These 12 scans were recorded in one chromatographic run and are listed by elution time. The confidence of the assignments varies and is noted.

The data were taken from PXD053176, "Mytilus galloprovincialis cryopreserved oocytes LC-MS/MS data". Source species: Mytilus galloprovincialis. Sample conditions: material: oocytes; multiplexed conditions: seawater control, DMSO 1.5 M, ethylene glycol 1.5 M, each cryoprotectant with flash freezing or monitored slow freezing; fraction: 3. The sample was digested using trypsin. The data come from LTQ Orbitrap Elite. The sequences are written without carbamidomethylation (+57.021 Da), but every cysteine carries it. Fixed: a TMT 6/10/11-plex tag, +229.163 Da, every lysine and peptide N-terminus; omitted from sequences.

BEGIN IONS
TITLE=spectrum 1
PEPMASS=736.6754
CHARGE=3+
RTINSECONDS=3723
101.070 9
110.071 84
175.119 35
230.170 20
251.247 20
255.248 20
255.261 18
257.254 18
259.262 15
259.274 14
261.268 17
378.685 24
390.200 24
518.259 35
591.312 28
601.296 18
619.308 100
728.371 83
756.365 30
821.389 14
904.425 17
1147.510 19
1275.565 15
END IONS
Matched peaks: 175.119 y(1), 821.389 y(6), 390.200 b(1), 518.259 b(2), 619.308 b(3), 756.365 b(4), 378.685 b(4)^2+, 904.425 y(7)-CH4SO, 1147.510 y(9)-CH4SO, 1275.565 y(10)-CH4SO, 601.296 b(3)-H2O, 591.312 a(3), 728.371 a(4), 101.070 imm Q, 110.071 imm H, 230.170 tag ion
Suggested sequence: CQTHIQNEM(+15.99)QQFQDR
Reliability: 0.90
Explained intensity: 82% | Source protein: Protein FAM136A (MGAL_10B013785, A0A8B6EIP6) | Observed mass: 2207.004 Da

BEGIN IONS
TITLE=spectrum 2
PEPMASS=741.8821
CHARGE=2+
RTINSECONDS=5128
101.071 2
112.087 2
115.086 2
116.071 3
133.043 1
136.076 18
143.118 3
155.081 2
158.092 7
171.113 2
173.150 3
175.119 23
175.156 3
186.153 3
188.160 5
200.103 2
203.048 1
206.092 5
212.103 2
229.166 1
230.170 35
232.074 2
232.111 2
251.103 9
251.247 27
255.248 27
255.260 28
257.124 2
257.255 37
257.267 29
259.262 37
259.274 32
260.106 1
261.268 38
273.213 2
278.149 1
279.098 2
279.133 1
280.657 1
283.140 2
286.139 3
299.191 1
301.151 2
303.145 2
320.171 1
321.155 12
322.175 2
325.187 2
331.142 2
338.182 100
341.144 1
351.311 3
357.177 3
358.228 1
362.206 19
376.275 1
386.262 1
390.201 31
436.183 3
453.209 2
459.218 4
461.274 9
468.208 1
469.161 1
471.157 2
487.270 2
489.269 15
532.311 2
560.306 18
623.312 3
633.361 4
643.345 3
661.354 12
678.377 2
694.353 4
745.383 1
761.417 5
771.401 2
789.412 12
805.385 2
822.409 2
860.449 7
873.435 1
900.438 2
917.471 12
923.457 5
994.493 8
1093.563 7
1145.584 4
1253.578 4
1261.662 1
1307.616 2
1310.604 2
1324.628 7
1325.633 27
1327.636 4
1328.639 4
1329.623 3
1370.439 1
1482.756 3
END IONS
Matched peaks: 175.119 y(1), 338.182 y(2), 453.209 y(3), 623.312 y(5), 694.353 y(6), 822.409 y(7), 923.457 y(8), 994.493 y(9), 1093.563 y(10), 390.201 b(1), 489.269 b(2), 560.306 b(3), 661.354 b(4), 789.412 b(5), 860.449 b(6), 917.471 b(7), 1145.584 b(9), 158.092 y(1)-NH3, 320.171 y(2)-H2O, 321.155 y(2)-NH3, 436.183 y(3)-NH3, 805.385 y(7)-NH3, 643.345 b(4)-H2O, 771.401 b(5)-H2O, 900.438 b(7)-NH3, 362.206 a(1), 461.274 a(2), 532.311 a(3), 633.361 a(4), 761.417 a(5), 1482.756 precursor, 143.118 VA-CO internal, 171.113 VA internal, 200.103 QA internal, 251.103 DY-CO internal, 257.124 QAG internal, 279.098 DY internal, 283.140 ATQ-H2O internal, 286.139 GID internal, 301.151 ATQ internal, 357.177 AGID internal, 101.071 imm Q, 112.087 imm R-NH3, 133.043 imm C(cam), 136.076 imm Y, 230.170 tag ion
Suggested sequence: CVATQAGIDYR
Reliability: 0.99
Explained intensity: 53% | Source protein: Mitochondrial import receptor subunit TOM40 (MGAL_10B074369, A0A8B6EVJ7) | Observed mass: 1481.750 Da

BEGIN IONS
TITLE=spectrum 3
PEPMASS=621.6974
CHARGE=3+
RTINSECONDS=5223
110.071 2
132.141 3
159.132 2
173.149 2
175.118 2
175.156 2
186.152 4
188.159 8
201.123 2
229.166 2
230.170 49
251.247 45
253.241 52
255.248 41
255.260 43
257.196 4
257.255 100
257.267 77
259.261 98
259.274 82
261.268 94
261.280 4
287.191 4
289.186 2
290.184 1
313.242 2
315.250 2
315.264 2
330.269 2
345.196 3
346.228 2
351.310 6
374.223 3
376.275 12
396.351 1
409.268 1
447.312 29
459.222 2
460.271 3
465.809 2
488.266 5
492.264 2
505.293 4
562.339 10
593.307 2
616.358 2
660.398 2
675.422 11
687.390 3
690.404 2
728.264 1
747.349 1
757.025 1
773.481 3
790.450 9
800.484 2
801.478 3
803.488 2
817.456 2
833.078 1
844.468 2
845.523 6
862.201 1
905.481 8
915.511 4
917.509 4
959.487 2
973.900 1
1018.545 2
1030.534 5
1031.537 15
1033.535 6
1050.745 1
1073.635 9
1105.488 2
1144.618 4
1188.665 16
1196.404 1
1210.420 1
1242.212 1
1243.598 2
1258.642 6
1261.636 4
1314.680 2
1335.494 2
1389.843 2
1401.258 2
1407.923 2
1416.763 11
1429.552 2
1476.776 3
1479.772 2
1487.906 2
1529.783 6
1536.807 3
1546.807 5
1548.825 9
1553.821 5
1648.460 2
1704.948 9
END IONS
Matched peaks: 376.275 y(1), 447.312 y(2), 562.339 y(3), 675.422 y(4), 790.450 y(5), 905.481 y(6), 287.191 b(1), 374.223 b(2), 488.266 b(3), 845.523 b(4), 1073.635 b(6), 1188.665 b(7), 1416.763 b(9), 346.228 a(2), 460.271 a(3), 230.170 tag ion
Suggested sequence: GSNKIDDIDAK
Reliability: 0.90
Explained intensity: 18% | Source protein: Uncharacterized protein (MGAL_10B007857, A0A8B6DKJ4) | Observed mass: 1862.070 Da

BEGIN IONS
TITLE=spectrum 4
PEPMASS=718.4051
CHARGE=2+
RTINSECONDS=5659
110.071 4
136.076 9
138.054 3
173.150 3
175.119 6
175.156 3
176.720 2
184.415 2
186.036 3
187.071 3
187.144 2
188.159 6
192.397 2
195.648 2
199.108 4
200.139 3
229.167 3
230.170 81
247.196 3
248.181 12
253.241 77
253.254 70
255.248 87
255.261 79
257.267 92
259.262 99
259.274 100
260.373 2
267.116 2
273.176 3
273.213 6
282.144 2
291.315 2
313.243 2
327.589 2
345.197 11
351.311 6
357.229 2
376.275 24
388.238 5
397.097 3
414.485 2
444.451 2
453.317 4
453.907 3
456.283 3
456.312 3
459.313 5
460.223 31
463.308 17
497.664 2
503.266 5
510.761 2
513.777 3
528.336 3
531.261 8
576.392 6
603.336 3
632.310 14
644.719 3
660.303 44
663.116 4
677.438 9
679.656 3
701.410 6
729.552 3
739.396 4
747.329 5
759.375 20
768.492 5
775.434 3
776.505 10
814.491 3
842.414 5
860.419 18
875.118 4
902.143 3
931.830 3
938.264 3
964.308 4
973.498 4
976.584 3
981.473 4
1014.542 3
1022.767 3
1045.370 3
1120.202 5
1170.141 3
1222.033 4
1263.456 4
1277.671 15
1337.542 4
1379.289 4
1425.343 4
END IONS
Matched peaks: 376.275 y(1), 463.308 y(2), 576.392 y(3), 677.438 y(4), 776.505 y(5), 976.584 y(7), 345.197 b(1), 460.223 b(2), 531.261 b(3), 660.303 b(4), 759.375 b(5), 860.419 b(6), 973.498 b(7), 842.414 b(6)-H2O, 503.266 a(3), 632.310 a(4), 230.170 tag ion
Suggested sequence: DDAEVTLSK
Reliability: 0.99
Explained intensity: 26% | Source protein: Reverse transcriptase domain-containing protein (MGAL_10B089913, A0A8B6BZ12) | Observed mass: 1434.796 Da

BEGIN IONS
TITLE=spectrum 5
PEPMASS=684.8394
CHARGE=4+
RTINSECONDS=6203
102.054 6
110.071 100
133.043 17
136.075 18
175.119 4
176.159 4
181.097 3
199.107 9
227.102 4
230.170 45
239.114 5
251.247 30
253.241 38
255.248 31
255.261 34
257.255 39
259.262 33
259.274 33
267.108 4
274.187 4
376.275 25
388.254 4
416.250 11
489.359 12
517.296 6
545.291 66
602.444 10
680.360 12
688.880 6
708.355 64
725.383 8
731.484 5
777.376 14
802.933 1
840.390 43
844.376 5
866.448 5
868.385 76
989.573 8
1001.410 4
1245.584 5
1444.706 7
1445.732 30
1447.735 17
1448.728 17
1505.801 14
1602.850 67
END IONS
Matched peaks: 376.275 y(1), 489.359 y(2), 602.444 y(3), 731.484 y(4), 989.573 y(6), 688.880 y(10)^2+, 1505.801 y(11), 1602.850 y(12), 866.448 y(13)^2+, 416.250 b(1), 545.291 b(2), 708.355 b(3), 868.385 b(4), 388.254 a(1), 517.296 a(2), 680.360 a(3), 840.390 a(4), 199.107 EP-CO internal, 227.102 EP internal, 239.114 HE-CO internal, 267.108 HE internal, 102.054 imm E, 110.071 imm H, 133.043 imm C(cam), 136.075 imm Y, 230.170 tag ion
Suggested sequence: WEYCHEPESGSREEELLK
Reliability: 0.99
Explained intensity: 64% | Source protein: coproporphyrinogen oxidase (MGAL_10B032093, A0A8B6FU44) | Observed mass: 2735.328 Da

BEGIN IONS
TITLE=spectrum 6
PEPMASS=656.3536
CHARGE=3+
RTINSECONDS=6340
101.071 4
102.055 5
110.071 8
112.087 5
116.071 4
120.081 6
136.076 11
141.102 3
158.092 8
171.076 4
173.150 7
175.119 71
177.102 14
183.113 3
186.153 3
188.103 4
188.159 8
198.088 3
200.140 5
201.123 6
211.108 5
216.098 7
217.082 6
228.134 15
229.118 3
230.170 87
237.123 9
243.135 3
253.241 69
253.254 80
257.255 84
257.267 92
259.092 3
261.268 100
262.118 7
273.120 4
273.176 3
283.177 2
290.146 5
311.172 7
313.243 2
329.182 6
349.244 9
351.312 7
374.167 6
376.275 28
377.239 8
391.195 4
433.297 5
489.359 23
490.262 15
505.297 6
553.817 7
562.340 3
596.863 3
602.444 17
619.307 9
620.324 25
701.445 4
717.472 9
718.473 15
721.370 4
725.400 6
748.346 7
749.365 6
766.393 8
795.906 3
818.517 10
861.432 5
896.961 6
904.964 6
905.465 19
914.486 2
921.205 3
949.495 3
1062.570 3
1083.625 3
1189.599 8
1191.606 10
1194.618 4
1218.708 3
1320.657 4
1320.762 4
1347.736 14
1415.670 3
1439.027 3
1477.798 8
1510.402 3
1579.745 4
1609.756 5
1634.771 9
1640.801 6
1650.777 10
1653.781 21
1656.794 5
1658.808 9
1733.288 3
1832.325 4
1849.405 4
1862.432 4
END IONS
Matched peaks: 175.119 y(1), 290.146 y(2), 391.195 y(3), 490.262 y(4), 619.307 y(5), 748.346 y(6), 861.432 y(7), 1347.736 y(9), 795.906 y(11)^2+, 377.239 b(1), 505.297 b(2), 620.324 b(3), 749.365 b(4), 553.817 b(5)^2+, 1477.798 b(8), 896.961 b(11)^2+, 158.092 y(1)-NH3, 273.120 y(2)-NH3, 374.167 y(3)-NH3, 237.123 y(4)-NH3^2+, 349.244 a(1), 721.370 a(4), 101.071 imm Q, 102.055 imm E, 112.087 imm R-NH3, 120.081 imm F, 230.170 tag ion
Suggested sequence: FQDEKLEEVTDR
Reliability: 0.99
Explained intensity: 28% | Observed mass: 1966.039 Da

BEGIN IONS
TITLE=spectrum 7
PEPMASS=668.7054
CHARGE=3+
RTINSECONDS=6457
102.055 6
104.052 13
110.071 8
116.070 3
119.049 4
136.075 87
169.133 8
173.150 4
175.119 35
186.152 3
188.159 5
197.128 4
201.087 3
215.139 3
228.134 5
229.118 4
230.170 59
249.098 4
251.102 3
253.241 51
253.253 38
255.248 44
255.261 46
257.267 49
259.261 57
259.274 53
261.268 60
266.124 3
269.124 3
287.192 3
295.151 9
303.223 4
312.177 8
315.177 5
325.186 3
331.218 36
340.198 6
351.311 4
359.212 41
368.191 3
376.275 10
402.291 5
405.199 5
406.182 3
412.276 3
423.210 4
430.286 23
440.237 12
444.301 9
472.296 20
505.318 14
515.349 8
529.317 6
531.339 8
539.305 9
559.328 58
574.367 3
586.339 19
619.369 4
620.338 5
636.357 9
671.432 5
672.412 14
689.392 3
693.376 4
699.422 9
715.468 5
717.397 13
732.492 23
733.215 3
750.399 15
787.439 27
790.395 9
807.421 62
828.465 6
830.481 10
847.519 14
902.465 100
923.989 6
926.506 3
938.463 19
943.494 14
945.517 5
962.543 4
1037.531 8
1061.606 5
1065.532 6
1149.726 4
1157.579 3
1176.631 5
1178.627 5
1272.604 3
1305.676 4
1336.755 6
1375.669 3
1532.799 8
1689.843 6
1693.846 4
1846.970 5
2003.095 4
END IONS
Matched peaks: 175.119 y(1), 732.492 y(4), 847.519 y(5), 962.543 y(6), 1061.606 y(7), 1176.631 y(8), 1305.676 y(9), 1532.799 y(12), 359.212 b(1), 472.296 b(2), 529.317 b(3), 586.339 b(4), 699.422 b(5), 828.465 b(6), 943.494 b(7), 1157.579 b(9), 1272.604 b(10), 515.349 y(2)-NH3, 715.468 y(4)-NH3, 830.481 y(5)-NH3, 945.517 y(6)-NH3, 331.218 a(1), 444.301 a(2), 671.432 a(5), 102.055 imm E, 230.170 tag ion
Suggested sequence: EIGGLEDVDDTVKR
Reliability: 0.99
Explained intensity: 25% | Source protein: Small ribosomal subunit protein uS15m (MGAL_10B069876, A0A8B6ESK3) | Observed mass: 2003.094 Da
Probably mixed in: TVELDDYMGGGPVQHR/3 at m/z 668.33, with 312.177 y(2), 430.286 b(2), 440.237 y(3), 539.305 y(4), 559.328 b(3), 636.357 y(5), 672.412 b(4), 693.376 y(6), 750.399 y(7), 787.439 b(5), 807.421 y(8), 902.465 b(6), 938.463 y(9), 1065.532 b(7)

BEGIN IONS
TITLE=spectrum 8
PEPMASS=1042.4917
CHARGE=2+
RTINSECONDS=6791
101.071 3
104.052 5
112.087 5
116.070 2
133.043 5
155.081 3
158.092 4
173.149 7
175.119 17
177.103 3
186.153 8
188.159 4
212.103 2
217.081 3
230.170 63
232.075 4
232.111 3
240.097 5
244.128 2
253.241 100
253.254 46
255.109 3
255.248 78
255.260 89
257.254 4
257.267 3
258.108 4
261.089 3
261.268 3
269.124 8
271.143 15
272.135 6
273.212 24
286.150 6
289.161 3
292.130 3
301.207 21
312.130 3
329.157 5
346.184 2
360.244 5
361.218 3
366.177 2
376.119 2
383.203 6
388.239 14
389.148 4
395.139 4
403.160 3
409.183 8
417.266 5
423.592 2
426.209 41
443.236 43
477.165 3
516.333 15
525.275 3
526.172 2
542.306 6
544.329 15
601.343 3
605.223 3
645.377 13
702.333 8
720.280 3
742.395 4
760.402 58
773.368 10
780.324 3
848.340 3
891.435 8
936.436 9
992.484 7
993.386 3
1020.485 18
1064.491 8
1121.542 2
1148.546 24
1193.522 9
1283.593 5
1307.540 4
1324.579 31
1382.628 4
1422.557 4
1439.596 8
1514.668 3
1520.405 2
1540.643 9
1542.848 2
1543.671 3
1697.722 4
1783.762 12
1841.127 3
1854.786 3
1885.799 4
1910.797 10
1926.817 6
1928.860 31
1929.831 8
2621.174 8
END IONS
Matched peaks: 175.119 y(1), 289.161 y(2), 346.184 y(3), 443.236 y(4), 542.306 y(5), 702.333 y(6), 773.368 y(7), 936.436 y(8), 1064.491 y(9), 1193.522 y(10), 1324.579 y(11), 1439.596 y(12), 1540.643 y(13), 1783.762 y(16), 301.207 b(1), 388.239 b(2), 544.329 b(4), 645.377 b(5), 760.402 b(6), 891.435 b(7), 1020.485 b(8), 1148.546 b(9), 1382.628 b(11), 158.092 y(1)-NH3, 272.135 y(2)-NH3, 329.157 y(3)-NH3, 426.209 y(4)-NH3, 525.275 y(5)-NH3, 1307.540 y(11)-NH3, 1422.557 y(12)-NH3, 742.395 b(6)-H2O, 273.212 a(1), 360.244 a(2), 417.266 a(3), 516.333 a(4), 992.484 a(8), 155.081 PG internal, 217.081 TD internal, 232.075 AC internal, 240.097 EQ-H2O internal, 244.128 SGV internal, 258.108 EQ internal, 261.089 ME internal, 269.124 PGN internal, 292.130 QY internal, 376.119 DME internal, 389.148 MEQ internal, 395.139 YAC internal, 477.165 TDME internal, 101.071 imm Q, 104.052 imm M, 112.087 imm R-NH3, 133.043 imm C(cam), 230.170 tag ion
Suggested sequence: ASGVTDMEQYACVPGNR
Reliability: 0.99
Explained intensity: 54% | Source protein: Hydroxysteroid dehydrogenase-like protein 2 (MGAL_10B011465, A0A8B6BVE0) | Observed mass: 2082.969 Da

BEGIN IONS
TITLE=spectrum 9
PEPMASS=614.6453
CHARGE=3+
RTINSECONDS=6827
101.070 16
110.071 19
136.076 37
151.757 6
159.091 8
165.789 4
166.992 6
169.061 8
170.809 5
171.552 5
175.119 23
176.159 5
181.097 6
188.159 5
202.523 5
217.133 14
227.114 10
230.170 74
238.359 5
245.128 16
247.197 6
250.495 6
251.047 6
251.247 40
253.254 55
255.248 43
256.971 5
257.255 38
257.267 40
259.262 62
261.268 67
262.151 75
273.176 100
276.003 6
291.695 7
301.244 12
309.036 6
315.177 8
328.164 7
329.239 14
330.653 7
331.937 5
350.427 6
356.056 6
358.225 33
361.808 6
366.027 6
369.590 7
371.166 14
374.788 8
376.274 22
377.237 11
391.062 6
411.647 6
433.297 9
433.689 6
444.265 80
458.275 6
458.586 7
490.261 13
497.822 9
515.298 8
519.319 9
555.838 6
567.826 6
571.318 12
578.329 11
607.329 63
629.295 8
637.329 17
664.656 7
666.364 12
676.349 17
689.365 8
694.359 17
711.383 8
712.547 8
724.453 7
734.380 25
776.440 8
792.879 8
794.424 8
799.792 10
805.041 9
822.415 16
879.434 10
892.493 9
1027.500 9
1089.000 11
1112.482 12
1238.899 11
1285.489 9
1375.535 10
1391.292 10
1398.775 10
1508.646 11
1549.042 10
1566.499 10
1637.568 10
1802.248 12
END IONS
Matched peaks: 175.119 y(1), 262.151 y(2), 490.261 y(4), 637.329 y(5), 734.380 y(6), 329.239 b(1), 444.265 b(2), 607.329 b(3), 694.359 b(4), 822.415 b(5), 879.434 b(6), 245.128 y(2)-NH3, 676.349 b(4)-H2O, 301.244 a(1), 666.364 a(4), 794.424 a(5), 101.070 imm Q, 136.076 imm Y, 230.170 tag ion
Suggested sequence: VDYSQGQTPFIDSR
Reliability: 0.99
Explained intensity: 34% | Source protein: Methyltransferase FkbM domain-containing protein (MGAL_10B033827, A0A8B6GUC3) | Observed mass: 1840.914 Da

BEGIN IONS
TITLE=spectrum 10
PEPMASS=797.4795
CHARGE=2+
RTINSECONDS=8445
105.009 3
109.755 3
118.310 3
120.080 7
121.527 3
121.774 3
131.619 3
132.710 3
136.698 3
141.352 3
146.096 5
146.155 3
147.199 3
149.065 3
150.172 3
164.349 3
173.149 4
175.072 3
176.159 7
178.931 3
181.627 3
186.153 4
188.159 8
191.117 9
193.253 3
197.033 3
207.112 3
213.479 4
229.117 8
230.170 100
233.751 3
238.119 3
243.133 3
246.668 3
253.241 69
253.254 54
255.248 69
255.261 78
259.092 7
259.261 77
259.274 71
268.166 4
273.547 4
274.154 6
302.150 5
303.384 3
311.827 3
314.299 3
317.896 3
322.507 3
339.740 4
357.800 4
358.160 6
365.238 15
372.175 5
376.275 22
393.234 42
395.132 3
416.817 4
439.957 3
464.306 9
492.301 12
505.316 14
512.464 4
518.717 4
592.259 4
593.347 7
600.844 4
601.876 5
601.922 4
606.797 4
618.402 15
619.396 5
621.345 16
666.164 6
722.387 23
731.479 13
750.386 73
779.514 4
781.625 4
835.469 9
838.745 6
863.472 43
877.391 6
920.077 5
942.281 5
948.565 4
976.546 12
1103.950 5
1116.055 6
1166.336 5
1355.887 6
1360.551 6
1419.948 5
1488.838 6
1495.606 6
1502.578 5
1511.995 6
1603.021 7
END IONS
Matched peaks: 376.275 y(1), 505.316 y(2), 618.402 y(3), 731.479 y(4), 393.234 b(1), 492.301 b(2), 621.345 b(3), 750.386 b(4), 863.472 b(5), 976.546 b(6), 365.238 a(1), 464.306 a(2), 593.347 a(3), 722.387 a(4), 948.565 a(6), 358.160 VEE internal, 372.175 EEI internal, 230.170 tag ion
Suggested sequence: YVEEIIIEK
Reliability: 0.99
Explained intensity: 37% | Source protein: Small subunit ribosomal protein S30 (MGAL_10B059443, A0A8B6FL48) | Observed mass: 1592.944 Da

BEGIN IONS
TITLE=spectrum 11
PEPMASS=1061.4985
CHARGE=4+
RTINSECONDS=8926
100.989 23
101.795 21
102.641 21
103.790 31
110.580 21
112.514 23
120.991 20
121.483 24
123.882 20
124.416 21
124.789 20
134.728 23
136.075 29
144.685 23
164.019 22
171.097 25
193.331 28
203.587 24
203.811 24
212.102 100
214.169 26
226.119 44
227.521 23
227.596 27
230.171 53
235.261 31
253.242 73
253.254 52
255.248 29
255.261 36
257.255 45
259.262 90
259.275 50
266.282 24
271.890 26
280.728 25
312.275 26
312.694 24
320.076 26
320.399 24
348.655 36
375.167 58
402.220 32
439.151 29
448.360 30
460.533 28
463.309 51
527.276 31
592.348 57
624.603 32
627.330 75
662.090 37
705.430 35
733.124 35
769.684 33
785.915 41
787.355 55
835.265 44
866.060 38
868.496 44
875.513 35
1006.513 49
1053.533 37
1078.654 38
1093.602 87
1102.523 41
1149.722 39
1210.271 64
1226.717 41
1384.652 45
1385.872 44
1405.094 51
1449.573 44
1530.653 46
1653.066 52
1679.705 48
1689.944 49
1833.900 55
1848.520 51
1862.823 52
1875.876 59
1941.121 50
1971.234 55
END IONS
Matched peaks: 463.309 y(2), 592.348 y(3), 705.430 y(4), 868.496 y(5), 1093.602 y(7), 402.220 b(2), 627.330 b(4), 787.355 b(5), 136.075 imm Y, 230.171 tag ion
Suggested sequence: DGPQCVDENQAGAPNYFPNSFTGPQDNPQYLESK
Reliability: 0.60
Observed mass: 4241.965 Da

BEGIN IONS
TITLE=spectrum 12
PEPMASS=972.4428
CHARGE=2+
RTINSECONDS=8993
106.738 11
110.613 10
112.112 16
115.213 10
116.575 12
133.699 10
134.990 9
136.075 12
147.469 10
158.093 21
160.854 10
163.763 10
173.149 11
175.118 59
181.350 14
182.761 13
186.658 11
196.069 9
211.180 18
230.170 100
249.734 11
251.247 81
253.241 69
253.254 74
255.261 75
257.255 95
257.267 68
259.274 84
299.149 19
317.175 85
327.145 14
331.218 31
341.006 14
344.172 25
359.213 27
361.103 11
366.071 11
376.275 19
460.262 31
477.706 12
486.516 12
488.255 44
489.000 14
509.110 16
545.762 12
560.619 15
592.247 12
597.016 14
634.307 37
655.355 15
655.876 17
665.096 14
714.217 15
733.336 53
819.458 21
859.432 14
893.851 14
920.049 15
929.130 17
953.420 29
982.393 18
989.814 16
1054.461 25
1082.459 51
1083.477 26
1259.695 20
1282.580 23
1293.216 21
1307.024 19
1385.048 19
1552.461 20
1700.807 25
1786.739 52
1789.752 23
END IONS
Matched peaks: 175.118 y(1), 634.307 y(4), 359.213 b(1), 488.255 b(2), 733.336 b(5), 953.420 b(7), 1082.459 b(8), 158.093 y(1)-NH3, 344.172 y(2)-NH3, 331.218 a(1), 460.262 a(2), 1054.461 a(8), 136.075 imm Y, 230.170 tag ion
Suggested sequence: EEMGGYGEVESWWR
Reliability: 0.99
Explained intensity: 27% | Observed mass: 1942.871 Da